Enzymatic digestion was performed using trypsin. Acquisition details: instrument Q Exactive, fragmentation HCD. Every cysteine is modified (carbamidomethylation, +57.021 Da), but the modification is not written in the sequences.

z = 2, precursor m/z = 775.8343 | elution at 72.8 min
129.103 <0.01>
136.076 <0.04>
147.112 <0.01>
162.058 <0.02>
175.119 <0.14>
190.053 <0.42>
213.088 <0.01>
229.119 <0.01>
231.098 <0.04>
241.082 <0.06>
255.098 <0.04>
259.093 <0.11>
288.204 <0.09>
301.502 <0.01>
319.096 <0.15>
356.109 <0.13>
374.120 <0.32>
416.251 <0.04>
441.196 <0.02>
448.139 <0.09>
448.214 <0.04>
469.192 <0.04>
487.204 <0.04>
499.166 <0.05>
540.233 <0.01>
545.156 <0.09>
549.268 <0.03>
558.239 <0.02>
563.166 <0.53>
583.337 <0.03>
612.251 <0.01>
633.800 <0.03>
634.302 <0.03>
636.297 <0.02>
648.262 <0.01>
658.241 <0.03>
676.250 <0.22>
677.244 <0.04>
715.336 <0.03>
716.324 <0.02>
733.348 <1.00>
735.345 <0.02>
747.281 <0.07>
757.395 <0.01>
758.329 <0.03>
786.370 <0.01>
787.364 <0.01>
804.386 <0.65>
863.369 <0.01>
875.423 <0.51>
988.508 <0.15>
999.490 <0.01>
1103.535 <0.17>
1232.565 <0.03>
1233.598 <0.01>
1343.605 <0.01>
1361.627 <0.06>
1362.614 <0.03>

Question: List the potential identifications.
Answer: (+42.01)-M(+15.99)EEDLAAPSTSADR
Estimated confidence: 99%

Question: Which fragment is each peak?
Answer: a1 (162.058); y1 (175.119); b1 (190.053); int(DL) (229.119); int(EE-CO) (231.098); int(EE-H2O) (241.082); b2-CH4SO (255.098); int(EE) (259.093); b2 (319.096); int(EED-H2O) (356.109); int(EED) (374.120); b3 (448.139); y4 (448.214); int(EEDL) (487.204); b4-CH4SO (499.166); b4-H2O (545.156); y5 (549.268); b4 (563.166); b5-CH4SO (612.251); y6 (636.297); b5-H2O (658.241); b5 (676.250); y7-H2O (715.336); y7-NH3 (716.324); y7 (733.348); b6 (747.281); y8-H2O (786.370); y8-NH3 (787.364); y8 (804.386); y9 (875.423); y10 (988.508); y11 (1103.535); y13-H2O (1343.605); y13 (1361.627)